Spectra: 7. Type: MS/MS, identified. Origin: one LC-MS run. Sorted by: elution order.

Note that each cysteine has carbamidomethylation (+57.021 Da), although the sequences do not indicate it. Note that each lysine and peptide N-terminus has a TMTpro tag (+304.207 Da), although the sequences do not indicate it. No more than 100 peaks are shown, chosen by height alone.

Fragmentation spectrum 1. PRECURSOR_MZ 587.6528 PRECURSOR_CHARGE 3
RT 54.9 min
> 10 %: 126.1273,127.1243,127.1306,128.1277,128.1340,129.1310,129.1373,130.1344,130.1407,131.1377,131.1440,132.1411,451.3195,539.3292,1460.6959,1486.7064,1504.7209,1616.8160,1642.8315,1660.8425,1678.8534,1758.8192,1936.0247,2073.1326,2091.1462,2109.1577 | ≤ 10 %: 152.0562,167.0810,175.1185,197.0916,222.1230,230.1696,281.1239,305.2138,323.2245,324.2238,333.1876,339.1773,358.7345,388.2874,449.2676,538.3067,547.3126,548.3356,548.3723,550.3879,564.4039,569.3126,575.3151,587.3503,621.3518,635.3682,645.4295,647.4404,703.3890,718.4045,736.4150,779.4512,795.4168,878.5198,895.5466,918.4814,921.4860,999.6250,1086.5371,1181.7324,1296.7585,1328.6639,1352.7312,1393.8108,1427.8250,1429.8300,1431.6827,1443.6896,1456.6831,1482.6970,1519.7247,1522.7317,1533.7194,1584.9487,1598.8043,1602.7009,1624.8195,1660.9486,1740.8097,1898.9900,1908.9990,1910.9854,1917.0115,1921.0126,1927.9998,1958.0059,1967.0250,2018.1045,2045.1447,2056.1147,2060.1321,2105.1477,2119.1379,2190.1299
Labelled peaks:
451.3195 y1
550.3879 y2
647.4404 y3
324.2238 y3^2
449.2676 b2
548.3356 b3
635.3682 b4
736.4150 b5
358.7345 y4-H3PO4^2
718.4045 b5-H2O
305.2138 cleaved tag
126.1273 tag reporter
127.1243 tag reporter
127.1306 tag reporter
128.1277 tag reporter
128.1340 tag reporter
129.1310 tag reporter
129.1373 tag reporter
130.1344 tag reporter
130.1407 tag reporter
131.1377 tag reporter
131.1440 tag reporter
132.1411 tag reporter
Best hit: GSVSTPNS(ph)PVK
Confidence: 0.90
Other contenders: none in contention
PTMs: phosphorylation on S8 | Error: -0.1 ppm

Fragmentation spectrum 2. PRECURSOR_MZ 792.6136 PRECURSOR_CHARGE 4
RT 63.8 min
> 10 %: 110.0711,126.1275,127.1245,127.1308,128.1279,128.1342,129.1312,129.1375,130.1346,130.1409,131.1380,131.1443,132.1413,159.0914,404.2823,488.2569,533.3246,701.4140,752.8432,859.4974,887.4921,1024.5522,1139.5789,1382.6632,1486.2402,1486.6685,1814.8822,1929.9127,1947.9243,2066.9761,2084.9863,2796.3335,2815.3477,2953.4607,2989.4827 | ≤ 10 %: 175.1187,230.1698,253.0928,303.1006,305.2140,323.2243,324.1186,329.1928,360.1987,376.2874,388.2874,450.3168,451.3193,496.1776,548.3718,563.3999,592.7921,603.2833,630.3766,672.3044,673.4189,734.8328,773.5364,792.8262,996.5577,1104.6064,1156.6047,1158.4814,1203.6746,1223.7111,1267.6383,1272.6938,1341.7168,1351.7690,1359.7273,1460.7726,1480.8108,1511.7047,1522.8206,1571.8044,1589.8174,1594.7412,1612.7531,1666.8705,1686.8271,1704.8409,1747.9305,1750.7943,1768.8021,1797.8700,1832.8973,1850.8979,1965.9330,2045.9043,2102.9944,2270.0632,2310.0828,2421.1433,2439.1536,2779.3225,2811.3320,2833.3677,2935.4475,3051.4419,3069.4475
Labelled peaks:
175.1187 y1
360.1987 y4
488.2569 y6
603.2833 y7
734.8328 y11^2
404.2823 b1
533.3246 b2
630.3766 b3
701.4140 b4
887.4921 b5
1024.5522 b6
1139.5789 b7
1267.6383 b8
1382.6632 b9
1511.7047 b10
1612.7531 b11
672.3044 y8-H3PO4
1104.6064 y9-H3PO4
592.7921 y9-H2O^2
1203.6746 y10-H3PO4
2045.9043 y17-H3PO4
1594.7412 b11-H2O
1768.8021 b13-H3PO4
376.2874 a1
673.4189 a4
859.4974 a5
996.5577 a6
496.1776 int HDQD
110.0711 imm H
159.0914 imm W
305.2140 cleaved tag
126.1275 tag reporter
127.1245 tag reporter
127.1308 tag reporter
128.1279 tag reporter
128.1342 tag reporter
129.1312 tag reporter
129.1375 tag reporter
130.1346 tag reporter
130.1409 tag reporter
131.1380 tag reporter
131.1443 tag reporter
132.1413 tag reporter
Best hit: VEPAWHDQDETSS(ph)VKS(ph)DGAGGAR
Confidence: 0.85
Other contenders: VEPAWHDQDETS(ph)SVKS(ph)DGAGGAR (confidence 0.10)
These differ only in where the modification sits.
PTMs: phosphorylation on S13 and phosphorylation on S16 | Error: -0.1 ppm

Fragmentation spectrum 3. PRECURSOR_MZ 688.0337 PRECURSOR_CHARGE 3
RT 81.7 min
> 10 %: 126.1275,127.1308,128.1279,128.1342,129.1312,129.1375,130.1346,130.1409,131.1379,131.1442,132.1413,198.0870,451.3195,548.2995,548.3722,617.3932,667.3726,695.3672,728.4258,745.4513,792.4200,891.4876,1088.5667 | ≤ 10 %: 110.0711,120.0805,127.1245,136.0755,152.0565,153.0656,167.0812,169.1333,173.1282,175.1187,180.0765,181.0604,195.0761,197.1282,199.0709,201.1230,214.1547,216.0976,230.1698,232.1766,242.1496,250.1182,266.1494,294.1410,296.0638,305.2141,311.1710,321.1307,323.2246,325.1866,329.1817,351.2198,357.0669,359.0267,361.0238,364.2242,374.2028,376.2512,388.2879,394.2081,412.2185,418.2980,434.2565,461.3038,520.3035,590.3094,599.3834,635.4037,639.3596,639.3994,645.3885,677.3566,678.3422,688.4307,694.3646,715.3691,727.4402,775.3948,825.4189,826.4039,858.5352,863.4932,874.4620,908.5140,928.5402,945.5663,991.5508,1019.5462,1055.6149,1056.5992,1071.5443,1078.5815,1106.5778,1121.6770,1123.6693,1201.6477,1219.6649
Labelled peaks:
451.3195 y1
548.3722 y2
715.3691 y3
434.2565 b1
548.2995 b2
695.3672 b3
792.4200 b4
891.4876 b5
1019.5462 b6
1106.5778 b7
1219.6649 b8
617.3932 y3-H3PO4
745.4513 y4-H3PO4
825.4189 y4-H2O
826.4039 y4-NH3
858.5352 y5-H3PO4
945.5663 y6-H3PO4
677.3566 b3-H2O
678.3422 b3-NH3
775.3948 b4-NH3
874.4620 b5-NH3
1088.5667 b7-H2O
1201.6477 b8-H2O
520.3035 a2
667.3726 a3
863.4932 a5
991.5508 a6
1078.5815 a7
169.1333 int PV-CO
173.1282 int SI-CO
197.1282 int PV
198.0870 int QS-H2O
201.1230 int SI
214.1547 int IQ-CO
216.0976 int QS
242.1496 int IQ
296.0638 int QS(ph)
311.1710 int QSI-H2O
325.1866 int PVQ
329.1817 int QSI
412.2185 int PVQS
120.0805 imm F
305.2141 cleaved tag
126.1275 tag reporter
127.1245 tag reporter
127.1308 tag reporter
128.1279 tag reporter
128.1342 tag reporter
129.1312 tag reporter
129.1375 tag reporter
130.1346 tag reporter
130.1409 tag reporter
131.1379 tag reporter
131.1442 tag reporter
132.1413 tag reporter
Best hit: ENFPVQSIQS(ph)PK
Confidence: 0.99
Other contenders: none in contention
PTMs: phosphorylation on S10 | Error: -0.0 ppm

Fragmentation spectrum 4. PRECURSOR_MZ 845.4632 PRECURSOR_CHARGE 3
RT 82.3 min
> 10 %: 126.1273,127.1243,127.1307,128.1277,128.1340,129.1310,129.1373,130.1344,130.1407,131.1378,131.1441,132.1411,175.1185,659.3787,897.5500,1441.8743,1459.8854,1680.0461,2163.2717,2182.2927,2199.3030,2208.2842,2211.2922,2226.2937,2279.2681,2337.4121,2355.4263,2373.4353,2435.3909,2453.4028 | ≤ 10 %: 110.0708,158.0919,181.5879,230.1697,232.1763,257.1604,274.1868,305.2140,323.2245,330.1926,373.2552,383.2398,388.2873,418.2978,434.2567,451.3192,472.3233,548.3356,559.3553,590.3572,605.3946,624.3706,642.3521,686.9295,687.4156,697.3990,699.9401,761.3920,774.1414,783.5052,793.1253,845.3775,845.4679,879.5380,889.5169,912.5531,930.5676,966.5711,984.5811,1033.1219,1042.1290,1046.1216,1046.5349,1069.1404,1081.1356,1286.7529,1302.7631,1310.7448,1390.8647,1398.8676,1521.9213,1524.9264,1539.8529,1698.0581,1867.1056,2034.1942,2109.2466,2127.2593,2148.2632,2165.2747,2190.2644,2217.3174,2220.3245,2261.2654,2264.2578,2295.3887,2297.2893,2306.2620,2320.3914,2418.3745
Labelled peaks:
175.1185 y1
274.1868 y2
373.2552 y3
472.3233 y4
559.3553 y5
687.4156 y6
897.5500 y8
889.5169 y13^2
434.2567 b1
590.3572 b2
158.0919 y1-NH3
257.1604 y2-NH3
879.5380 y8-H2O
966.5711 y9-H3PO4
1046.5349 y9-H2O
1398.8676 y10-H3PO4
699.9401 y10-H3PO4^2
1680.0461 y13-H3PO4
659.3787 b3-H3PO4
330.1926 b3-H3PO4^2
686.9295 b7-H3PO4^2
1539.8529 b8-H3PO4
845.4679 precursor^3
305.2140 cleaved tag
126.1273 tag reporter
127.1243 tag reporter
127.1307 tag reporter
128.1277 tag reporter
128.1340 tag reporter
129.1310 tag reporter
129.1373 tag reporter
130.1344 tag reporter
130.1407 tag reporter
131.1378 tag reporter
131.1441 tag reporter
132.1411 tag reporter
Best hit: ERS(ph)PALKS(ph)PLQSVVVR
Confidence: 0.99
Other contenders: none in contention
PTMs: phosphorylation on S3 and phosphorylation on S8 | Error: -0.1 ppm

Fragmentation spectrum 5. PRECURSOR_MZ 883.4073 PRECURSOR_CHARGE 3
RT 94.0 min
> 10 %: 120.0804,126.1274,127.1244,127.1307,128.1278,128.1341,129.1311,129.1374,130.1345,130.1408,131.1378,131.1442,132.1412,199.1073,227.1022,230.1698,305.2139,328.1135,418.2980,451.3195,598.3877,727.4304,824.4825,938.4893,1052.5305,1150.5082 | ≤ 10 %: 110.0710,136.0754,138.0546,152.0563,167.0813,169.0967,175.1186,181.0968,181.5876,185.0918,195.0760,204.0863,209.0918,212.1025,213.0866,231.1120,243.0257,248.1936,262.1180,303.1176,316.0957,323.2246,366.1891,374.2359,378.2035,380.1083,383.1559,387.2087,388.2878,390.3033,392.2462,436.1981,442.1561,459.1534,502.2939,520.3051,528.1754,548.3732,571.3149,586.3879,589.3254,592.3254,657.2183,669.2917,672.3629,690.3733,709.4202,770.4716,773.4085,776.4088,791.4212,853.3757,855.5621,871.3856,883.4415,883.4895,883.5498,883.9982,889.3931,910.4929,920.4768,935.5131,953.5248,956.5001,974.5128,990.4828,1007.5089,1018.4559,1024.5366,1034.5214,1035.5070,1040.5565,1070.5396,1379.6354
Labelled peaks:
451.3195 y1
598.3877 y2
727.4304 y3
824.4825 y4
953.5248 y5
1040.5565 y6
392.2462 b1
520.3051 b2
889.3931 b5
1150.5082 b7
709.4202 y3-H2O
935.5131 y5-H2O
502.2939 b2-H2O
589.3254 b3-H3PO4
669.2917 b3-H2O
690.3733 b4-H3PO4
791.4212 b5-H3PO4
871.3856 b5-H2O
938.4893 b6-H3PO4
1018.4559 b6-H2O
1052.5305 b7-H3PO4
1379.6354 b10-H3PO4
185.0918 int PD-CO
199.1073 int EP-CO
209.0918 int EP-H2O
212.1025 int NP
213.0866 int PD
227.1022 int EP
262.1180 int FN
328.1135 int PDD
442.1561 int NPDD
459.1534 int PDDM
120.0804 imm F
305.2139 cleaved tag
126.1274 tag reporter
127.1244 tag reporter
127.1307 tag reporter
128.1278 tag reporter
128.1341 tag reporter
129.1311 tag reporter
129.1374 tag reporter
130.1345 tag reporter
130.1408 tag reporter
131.1378 tag reporter
131.1442 tag reporter
132.1412 tag reporter
Best hit: SQS(ph)TTFNPDDMSEPEFK
Confidence: 0.90
Other contenders: SQST(ph)TFNPDDMSEPEFK (confidence 0.05)
These differ only in where the modification sits.
PTMs: phosphorylation on S3 | Error: -0.4 ppm

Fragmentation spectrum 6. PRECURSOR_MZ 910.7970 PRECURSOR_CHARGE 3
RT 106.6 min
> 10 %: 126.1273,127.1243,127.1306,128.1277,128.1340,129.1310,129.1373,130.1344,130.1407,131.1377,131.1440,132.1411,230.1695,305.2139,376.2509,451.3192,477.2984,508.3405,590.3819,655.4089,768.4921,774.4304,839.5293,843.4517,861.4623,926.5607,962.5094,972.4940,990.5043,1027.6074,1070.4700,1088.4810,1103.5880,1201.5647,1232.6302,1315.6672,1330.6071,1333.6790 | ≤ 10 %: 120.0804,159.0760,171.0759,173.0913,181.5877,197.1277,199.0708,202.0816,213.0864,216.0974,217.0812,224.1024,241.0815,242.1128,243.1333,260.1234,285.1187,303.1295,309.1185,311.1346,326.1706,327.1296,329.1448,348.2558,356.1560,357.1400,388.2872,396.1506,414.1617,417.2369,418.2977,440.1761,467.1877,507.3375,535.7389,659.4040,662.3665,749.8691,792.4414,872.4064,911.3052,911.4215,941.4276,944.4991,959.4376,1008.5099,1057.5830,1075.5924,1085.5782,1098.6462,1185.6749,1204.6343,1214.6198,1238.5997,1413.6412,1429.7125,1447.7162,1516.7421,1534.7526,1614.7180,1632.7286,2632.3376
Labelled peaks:
451.3192 y1
508.3405 y2
655.4089 y3
768.4921 y4
839.5293 y5
926.5607 y6
1027.6074 y7
1098.6462 y8
1185.6749 y9
376.2509 b1
477.2984 b2
590.3819 b3
872.4064 b5
959.4376 b6
1088.4810 b7
1201.5647 b8
1330.6071 b9
1632.7286 b12
659.4040 b4-H3PO4
774.4304 b5-H3PO4
861.4623 b6-H3PO4
941.4276 b6-H2O
990.5043 b7-H3PO4
1070.4700 b7-H2O
1103.5880 b8-H3PO4
1232.6302 b9-H3PO4
1333.6790 b10-H3PO4
1413.6412 b10-H2O
1447.7162 b11-H3PO4
1534.7526 b12-H3PO4
1614.7180 b12-H2O
348.2558 a1
159.0760 int SA
173.0913 int AT
199.0708 int SE-H2O
202.0816 int NS
216.0974 int TN
217.0812 int SE
242.1128 int SAT-H2O
243.1333 int EI
260.1234 int SAT
285.1187 int TNS-H2O
303.1295 int TNS
120.0804 imm F
305.2139 cleaved tag
126.1273 tag reporter
127.1243 tag reporter
127.1306 tag reporter
128.1277 tag reporter
128.1340 tag reporter
129.1310 tag reporter
129.1373 tag reporter
130.1344 tag reporter
130.1407 tag reporter
131.1377 tag reporter
131.1440 tag reporter
132.1411 tag reporter
Best hit: ATLS(ph)DSEIETNSATSAIFGK
Confidence: 0.99
Other contenders: none in contention
PTMs: phosphorylation on S4 | Error: +1.2 ppm

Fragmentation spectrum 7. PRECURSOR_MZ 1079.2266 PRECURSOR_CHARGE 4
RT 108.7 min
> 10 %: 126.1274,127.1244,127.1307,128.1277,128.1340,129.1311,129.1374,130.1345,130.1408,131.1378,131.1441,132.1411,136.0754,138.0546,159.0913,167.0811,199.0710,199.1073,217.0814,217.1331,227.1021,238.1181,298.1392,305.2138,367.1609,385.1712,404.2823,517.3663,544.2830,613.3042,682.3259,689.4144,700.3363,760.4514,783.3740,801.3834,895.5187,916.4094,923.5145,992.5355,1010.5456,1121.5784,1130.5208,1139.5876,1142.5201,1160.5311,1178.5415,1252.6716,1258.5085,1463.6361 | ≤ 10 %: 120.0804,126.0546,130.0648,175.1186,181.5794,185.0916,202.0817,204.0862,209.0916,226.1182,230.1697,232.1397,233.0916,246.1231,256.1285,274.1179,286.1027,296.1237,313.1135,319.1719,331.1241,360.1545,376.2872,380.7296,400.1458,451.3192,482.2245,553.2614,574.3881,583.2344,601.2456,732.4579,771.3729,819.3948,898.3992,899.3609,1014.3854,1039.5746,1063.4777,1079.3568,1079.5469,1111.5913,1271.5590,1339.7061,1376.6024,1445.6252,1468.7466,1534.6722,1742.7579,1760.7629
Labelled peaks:
175.1186 y1
232.1397 y2
319.1719 y3
544.2830 y5
899.3609 y8
1014.3854 y9
1258.5085 y11
404.2823 b1
517.3663 b2
574.3881 b3
689.4144 b4
760.4514 b5
923.5145 b6
1010.5456 b7
1139.5876 b8
1252.6716 b9
1339.7061 b10
1468.7466 b11
613.3042 y6-H3PO4
700.3363 y7-H3PO4
801.3834 y8-H3PO4
916.4094 y9-H3PO4
1063.4777 y10-H3PO4
1160.5311 y11-H3PO4
1376.6024 y13-H3PO4
1463.6361 y14-H3PO4
1534.6722 y15-H3PO4
1760.7629 y17-H3PO4
992.5355 b7-H2O
1121.5784 b8-H2O
376.2872 a1
732.4579 a5
895.5187 a6
1111.5913 a8
167.0811 int PS-H2O
185.0916 int PS
199.0710 int SE-H2O
199.1073 int EP-CO
202.0817 int NS
209.0916 int EP-H2O
217.0814 int SE
226.1182 int PQ
227.1021 int EP
238.1181 int PSA-H2O
246.1231 int SW-CO
256.1285 int PSA
274.1179 int SW
298.1392 int APE
313.1135 int SEN-H2O
331.1241 int SEN
360.1545 int PFD
385.1712 int EPSA
482.2245 int PSAPE
553.2614 int PSAPEA
601.2456 int PEASSE
120.0804 imm F
136.0754 imm Y
159.0913 imm W
305.2138 cleaved tag
126.1274 tag reporter
127.1244 tag reporter
127.1307 tag reporter
128.1277 tag reporter
128.1340 tag reporter
129.1311 tag reporter
129.1374 tag reporter
130.1345 tag reporter
130.1408 tag reporter
131.1378 tag reporter
131.1441 tag reporter
132.1411 tag reporter
Best hit: VLGDAYSELSENSESWEPSAPEASSEPFDTSS(ph)PQSGR
Confidence: 0.95
Other contenders: none in contention
PTMs: phosphorylation on S32 | Error: +0.1 ppm

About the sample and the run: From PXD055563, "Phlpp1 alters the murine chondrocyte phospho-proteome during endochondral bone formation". Sample origin: Mus musculus. Experimental condition: material: chondrocytes; extract: phosphopeptide enriched (Fe-NTA); fraction: 11. The digesting enzyme was trypsin. Data were collected on Orbitrap Fusion Lumos.